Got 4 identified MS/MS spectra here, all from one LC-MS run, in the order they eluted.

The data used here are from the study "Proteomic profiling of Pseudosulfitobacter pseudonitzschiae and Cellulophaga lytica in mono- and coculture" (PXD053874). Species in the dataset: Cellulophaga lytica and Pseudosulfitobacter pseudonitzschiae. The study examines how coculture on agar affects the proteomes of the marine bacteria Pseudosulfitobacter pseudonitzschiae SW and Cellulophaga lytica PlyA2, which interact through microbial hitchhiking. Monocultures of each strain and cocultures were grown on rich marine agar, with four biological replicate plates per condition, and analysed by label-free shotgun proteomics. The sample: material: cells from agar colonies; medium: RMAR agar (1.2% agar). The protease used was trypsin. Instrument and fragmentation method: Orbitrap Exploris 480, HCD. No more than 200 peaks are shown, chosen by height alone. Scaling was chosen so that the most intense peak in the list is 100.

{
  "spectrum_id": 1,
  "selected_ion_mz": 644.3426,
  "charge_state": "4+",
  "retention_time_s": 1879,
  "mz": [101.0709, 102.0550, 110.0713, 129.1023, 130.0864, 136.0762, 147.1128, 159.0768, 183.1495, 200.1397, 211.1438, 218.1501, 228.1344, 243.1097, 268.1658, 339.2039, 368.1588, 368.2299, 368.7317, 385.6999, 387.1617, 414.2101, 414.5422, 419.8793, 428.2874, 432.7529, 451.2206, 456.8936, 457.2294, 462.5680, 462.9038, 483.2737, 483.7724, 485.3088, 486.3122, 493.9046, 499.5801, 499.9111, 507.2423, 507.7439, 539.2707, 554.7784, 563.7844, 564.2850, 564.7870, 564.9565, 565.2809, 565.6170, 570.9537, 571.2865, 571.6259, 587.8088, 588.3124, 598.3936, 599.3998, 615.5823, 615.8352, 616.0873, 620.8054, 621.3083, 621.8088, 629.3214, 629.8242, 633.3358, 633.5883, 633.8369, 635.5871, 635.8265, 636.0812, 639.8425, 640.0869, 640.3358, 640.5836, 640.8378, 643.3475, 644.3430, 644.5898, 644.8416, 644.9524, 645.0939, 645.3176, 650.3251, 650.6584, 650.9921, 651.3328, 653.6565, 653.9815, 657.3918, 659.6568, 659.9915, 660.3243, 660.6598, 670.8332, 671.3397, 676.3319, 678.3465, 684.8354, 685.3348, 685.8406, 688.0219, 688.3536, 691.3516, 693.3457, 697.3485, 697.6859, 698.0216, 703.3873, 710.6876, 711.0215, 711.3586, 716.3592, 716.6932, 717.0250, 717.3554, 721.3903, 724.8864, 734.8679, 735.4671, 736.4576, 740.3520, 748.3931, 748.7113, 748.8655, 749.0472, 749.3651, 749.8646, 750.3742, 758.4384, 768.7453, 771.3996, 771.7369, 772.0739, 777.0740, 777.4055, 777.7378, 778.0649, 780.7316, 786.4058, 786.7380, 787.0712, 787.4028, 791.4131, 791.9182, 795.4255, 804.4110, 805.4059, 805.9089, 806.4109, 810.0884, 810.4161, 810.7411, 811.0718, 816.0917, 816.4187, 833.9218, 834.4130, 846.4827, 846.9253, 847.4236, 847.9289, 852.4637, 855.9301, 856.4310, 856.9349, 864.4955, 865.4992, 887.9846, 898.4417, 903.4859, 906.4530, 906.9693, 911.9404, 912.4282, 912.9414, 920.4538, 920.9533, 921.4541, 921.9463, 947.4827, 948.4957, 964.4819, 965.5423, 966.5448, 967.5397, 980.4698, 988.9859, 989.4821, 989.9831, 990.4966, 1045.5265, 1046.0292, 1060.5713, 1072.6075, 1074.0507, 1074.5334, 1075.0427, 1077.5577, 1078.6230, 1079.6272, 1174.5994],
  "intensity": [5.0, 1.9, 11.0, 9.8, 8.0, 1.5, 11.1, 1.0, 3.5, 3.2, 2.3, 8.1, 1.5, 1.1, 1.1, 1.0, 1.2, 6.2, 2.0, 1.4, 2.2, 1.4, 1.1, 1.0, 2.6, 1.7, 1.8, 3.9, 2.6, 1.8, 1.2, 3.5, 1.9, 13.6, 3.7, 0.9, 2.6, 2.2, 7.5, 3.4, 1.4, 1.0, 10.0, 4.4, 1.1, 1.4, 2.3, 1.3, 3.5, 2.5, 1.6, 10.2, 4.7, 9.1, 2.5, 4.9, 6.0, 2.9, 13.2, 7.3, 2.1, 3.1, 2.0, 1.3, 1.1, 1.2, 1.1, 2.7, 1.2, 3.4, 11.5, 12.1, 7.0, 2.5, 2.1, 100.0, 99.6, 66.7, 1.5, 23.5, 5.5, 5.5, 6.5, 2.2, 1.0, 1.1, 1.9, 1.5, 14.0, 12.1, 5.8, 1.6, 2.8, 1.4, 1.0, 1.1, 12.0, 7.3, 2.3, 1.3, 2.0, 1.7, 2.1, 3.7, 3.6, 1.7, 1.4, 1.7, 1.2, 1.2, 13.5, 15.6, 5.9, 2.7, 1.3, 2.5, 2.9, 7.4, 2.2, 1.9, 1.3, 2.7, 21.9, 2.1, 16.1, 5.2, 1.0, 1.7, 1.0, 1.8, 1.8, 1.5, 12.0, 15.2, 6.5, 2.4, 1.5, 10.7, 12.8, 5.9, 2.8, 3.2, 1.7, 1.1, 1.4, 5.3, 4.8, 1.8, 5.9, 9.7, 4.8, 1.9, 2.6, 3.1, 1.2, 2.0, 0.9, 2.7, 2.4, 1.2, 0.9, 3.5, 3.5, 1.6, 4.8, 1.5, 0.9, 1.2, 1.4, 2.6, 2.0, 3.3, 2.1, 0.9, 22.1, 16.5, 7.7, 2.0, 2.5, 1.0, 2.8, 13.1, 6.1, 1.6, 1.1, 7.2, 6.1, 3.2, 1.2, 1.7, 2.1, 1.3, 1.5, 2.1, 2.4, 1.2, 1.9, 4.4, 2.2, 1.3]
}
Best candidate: DRDNLRNEINQQITEHIGPIAK (0.99)
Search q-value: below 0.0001
Annotated peaks: 644.3430 [precursor(4+)] | 644.5898 [precursor(4+) M+1] | 644.8416 [precursor(4+) M+2] | 645.0939 [precursor(4+) M+3] | 920.4538 [b15(2+)] | 748.8655 [b12(2+)] | 920.9533 [b15(2+) M+1] | 749.3651 [b12(2+) M+1] | 716.6932 [b18(3+) M+1] | 659.6568 [b16(3+)] | 485.3088 [y5] | 716.3592 [b18(3+)] | 620.8054 [b10(2+)] | 965.5423 [y9] | 786.7380 [b20(3+) M+1] | 659.9915 [b16(3+) M+1] | 640.3358 [precursor-NH3(4+) M+1] | 684.8354 [b11(2+)] | 640.0869 [precursor-NH3(4+)] | 147.1128 [y1] | 110.0713 [imm. H] | 786.4058 [b20(3+)] | 563.7844 [b9(2+)] | 129.1023 [y1-H2O] | 810.4161 [b21(3+) M+1] | 598.3936 [y6] | 218.1501 [y2] | 130.0864 [y1-NH3] | 921.4541 [b15(2+) M+2] | 507.2423 [b8(2+)] | 621.3083 [b10(2+) M+1] | 685.3348 [b11(2+) M+1] | 988.9859 [b16(2+)] | 640.5836 [precursor-NH3(4+) M+2] | 368.2299 [y7(2+)] | 966.5448 [y9 M+1] | 989.4821 [b16(2+) M+1] | 615.8352 [y21(4+) M+1] | 810.0884 [b21(3+)] | 717.0250 [b18(3+) M+2] | 787.0712 [b20(3+) M+2] | 660.3243 [b16(3+) M+2] | 805.4059 [b13(2+)] | 749.8646 [b12(2+) M+2] | 101.0709 [imm. Q] | 615.5823 [y21(4+)] | 864.4955 [y8] | 805.9089 [b13(2+) M+1] | 1078.6230 [y10] | 564.2850 [b9(2+) M+1] | 456.8936 [b11(3+)] | 486.3122 [y5 M+1] | 697.3485 [b17(3+)] | 697.6859 [b17(3+) M+1] | 183.1495 [int PI-CO] | 855.9301 [b14(2+)] | 856.4310 [b14(2+) M+1] | 483.2737 [y9(2+)] | 570.9537 [b14(3+)] | 639.8425 [precursor-H2O(4+)] | 507.7439 [b8(2+) M+1] | 911.9404 [b15-NH3(2+)] | 200.1397 [y2-H2O] | 989.9831 [b16(2+) M+2] | 616.0873 [y21(4+) M+2] | 787.4028 [b20(3+) M+3] | 717.3554 [b18(3+) M+3] | 846.9253 [b14-H2O(2+)] | 748.7113 [b19(3+)] | 428.2874 [y4] | 499.5801 [b12(3+)] | 457.2294 [b11(3+) M+1] | 599.3998 [y6 M+1] | 640.8378 [precursor-NH3(4+) M+3] | 571.2865 [b14(3+) M+1] | 847.4236 [b14-H2O(2+) M+1] | 211.1438 [int PI] | 685.8406 [b11(2+) M+2] | 387.1617 [b3] | 1079.6272 [y10 M+1] | 499.9111 [b12(3+) M+1] | 1046.0292 [b17(2+) M+1] | 621.8088 [b10(2+) M+2] | 749.0472 [b19(3+) M+1] | 368.7317 [y7(2+) M+1] | 483.7724 [y9(2+) M+1] | 740.3520 [b12-NH3(2+)] | 102.0550 [imm. E] | 806.4109 [b13(2+) M+2] | 432.7529 [y8(2+)] | 698.0216 [b17(3+) M+2] | 1045.5265 [b17(2+)] | 660.6598 [b16(3+) M+3] | 571.6259 [b14(3+) M+2] | 856.9349 [b14(2+) M+2] | 967.5397 [y9 M+2] | 865.4992 [y8 M+1] | 228.1344 [int NL] | 414.2101 [b10(3+)] | 385.6999 [b6(2+)] | 847.9289 [b14-H2O(2+) M+2] | 368.1588 [int TEH] | 564.7870 [b9(2+) M+2] | 268.1658 [int IGP] | 243.1097 [int NQ] | 414.5422 [b10(3+) M+1] | 980.4698 [b16-NH3(2+)] | 339.2039 [int GPIA] | 554.7784 [b9-H2O(2+)] | 846.4827 [y8-H2O]

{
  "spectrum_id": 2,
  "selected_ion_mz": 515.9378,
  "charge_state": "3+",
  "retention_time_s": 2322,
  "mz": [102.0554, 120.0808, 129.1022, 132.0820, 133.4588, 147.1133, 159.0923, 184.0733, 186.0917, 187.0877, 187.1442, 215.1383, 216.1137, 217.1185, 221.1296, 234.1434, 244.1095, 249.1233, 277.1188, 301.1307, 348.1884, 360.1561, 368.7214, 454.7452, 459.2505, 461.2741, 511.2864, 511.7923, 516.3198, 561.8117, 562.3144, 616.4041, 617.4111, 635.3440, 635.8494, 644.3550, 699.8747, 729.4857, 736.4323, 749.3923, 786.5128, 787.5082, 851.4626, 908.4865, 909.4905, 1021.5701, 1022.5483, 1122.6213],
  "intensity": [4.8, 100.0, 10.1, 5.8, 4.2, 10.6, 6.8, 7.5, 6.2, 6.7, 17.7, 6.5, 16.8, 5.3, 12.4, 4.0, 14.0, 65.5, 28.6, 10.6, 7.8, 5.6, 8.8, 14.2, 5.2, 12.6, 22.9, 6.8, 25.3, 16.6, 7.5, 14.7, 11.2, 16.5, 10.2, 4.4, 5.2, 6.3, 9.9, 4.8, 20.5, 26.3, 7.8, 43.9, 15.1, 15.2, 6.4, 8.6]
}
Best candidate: FEFTIGDFKLNSK (0.99)
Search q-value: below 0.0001
Annotated peaks: 120.0808 [imm. F] | 249.1233 [a2] | 908.4865 [y8] | 277.1188 [b2] | 511.2864 [y9(2+)] | 187.1442 [int TI-CO] | 561.8117 [y10(2+)] | 635.3440 [y11(2+)] | 1021.5701 [y9] | 909.4905 [y8 M+1] | 454.7452 [y8(2+)] | 461.2741 [y4] | 147.1133 [y1] | 635.8494 [y11(2+) M+1] | 129.1022 [y1-H2O] | 736.4323 [y6] | 368.7214 [y6(2+)] | 1122.6213 [y10] | 851.4626 [y7] | 348.1884 [y3] | 562.3144 [y10(2+) M+1] | 511.7923 [y9(2+) M+1] | 215.1383 [int TI] | 699.8747 [y12(2+)] | 102.0554 [imm. E] | 234.1434 [y2]
Probably co-isolated: GWGLGLSLVK [z=2] - 244.1095 [b2] | 301.1307 [b3] | 616.4041 [y6] | 729.4857 [y7] | 786.5128 [y8]

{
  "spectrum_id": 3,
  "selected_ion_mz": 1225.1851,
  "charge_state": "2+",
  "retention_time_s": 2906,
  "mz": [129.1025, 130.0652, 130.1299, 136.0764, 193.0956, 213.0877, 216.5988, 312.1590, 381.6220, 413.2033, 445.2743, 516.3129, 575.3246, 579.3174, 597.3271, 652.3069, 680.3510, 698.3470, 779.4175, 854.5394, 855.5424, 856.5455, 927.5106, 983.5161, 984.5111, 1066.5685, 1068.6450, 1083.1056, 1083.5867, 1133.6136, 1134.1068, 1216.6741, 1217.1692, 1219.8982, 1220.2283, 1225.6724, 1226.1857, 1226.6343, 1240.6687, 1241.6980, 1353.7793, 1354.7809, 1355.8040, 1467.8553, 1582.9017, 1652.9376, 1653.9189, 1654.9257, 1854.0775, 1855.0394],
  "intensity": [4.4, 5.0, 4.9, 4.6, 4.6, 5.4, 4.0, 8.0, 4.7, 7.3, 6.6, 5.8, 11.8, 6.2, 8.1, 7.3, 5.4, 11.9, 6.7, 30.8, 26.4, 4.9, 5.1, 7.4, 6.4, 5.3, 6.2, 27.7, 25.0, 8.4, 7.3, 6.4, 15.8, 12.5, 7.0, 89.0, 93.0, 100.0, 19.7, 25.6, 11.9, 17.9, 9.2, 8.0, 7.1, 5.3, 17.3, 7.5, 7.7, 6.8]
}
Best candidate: LATPDVTVADIIGDVDPIKAANLK (0.90)
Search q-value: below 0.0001
Annotated peaks: 854.5394 [y8] | 855.5424 [y8 M+1] | 1240.6687 [y12] | 1354.7809 [y13 M+1] | 1217.1692 [precursor-NH3(2+) M+1] | 1353.7793 [y13] | 597.3271 [b6] | 312.1590 [int PDV] | 983.5161 [b10] | 413.2033 [int TPDV] | 779.4175 [b8-H2O] | 445.2743 [y4] | 984.5111 [b10 M+1] | 1216.6741 [precursor-NH3(2+)] | 579.3174 [b6-H2O] | 1068.6450 [y10] | 516.3129 [y5] | 680.3510 [b7-H2O] | 1652.9376 [y16] | 856.5455 [y8 M+2] | 129.1025 [y1-H2O]

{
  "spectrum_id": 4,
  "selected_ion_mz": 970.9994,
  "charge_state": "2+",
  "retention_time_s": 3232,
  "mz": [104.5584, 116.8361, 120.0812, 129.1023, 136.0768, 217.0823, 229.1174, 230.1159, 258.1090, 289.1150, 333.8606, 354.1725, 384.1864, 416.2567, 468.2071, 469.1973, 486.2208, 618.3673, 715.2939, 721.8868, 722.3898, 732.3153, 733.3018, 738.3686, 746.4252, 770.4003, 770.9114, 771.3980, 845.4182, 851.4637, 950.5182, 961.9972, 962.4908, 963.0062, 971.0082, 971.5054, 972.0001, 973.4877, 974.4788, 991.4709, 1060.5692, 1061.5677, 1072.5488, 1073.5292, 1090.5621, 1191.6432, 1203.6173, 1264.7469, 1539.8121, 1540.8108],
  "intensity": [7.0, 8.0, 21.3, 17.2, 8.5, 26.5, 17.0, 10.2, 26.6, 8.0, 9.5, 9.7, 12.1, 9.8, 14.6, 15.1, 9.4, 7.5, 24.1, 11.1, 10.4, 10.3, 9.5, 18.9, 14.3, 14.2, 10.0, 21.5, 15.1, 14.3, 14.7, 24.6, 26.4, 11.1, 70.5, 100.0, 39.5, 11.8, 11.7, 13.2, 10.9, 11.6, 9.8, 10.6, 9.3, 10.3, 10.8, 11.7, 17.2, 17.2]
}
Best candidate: QELDYTIQVLKEFVES (0.90)
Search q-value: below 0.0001
Annotated peaks: 258.1090 [b2] | 217.0823 [y2-H2O] | 962.4908 [precursor-H2O(2+) M+1] | 961.9972 [precursor-H2O(2+)] | 120.0812 [imm. F] | 738.3686 [y6] | 229.1174 [int LD] | 469.1973 [b4-NH3] | 845.4182 [b7-H2O] | 950.5182 [y8] | 468.2071 [b4-H2O] | 851.4637 [y7] | 991.4709 [b8] | 1061.5677 [y9-NH3] | 721.8868 [b12-H2O(2+)] | 1060.5692 [y9-H2O] | 1203.6173 [b10] | 1073.5292 [b9-NH3] | 722.3898 [b12-H2O(2+) M+1] | 732.3153 [b6-H2O] | 1191.6432 [y10] | 230.1159 [a2] | 1072.5488 [b9-H2O] | 354.1725 [b3-NH3] | 733.3018 [b6-NH3] | 486.2208 [b4] | 1090.5621 [b9] | 136.0768 [imm. Y]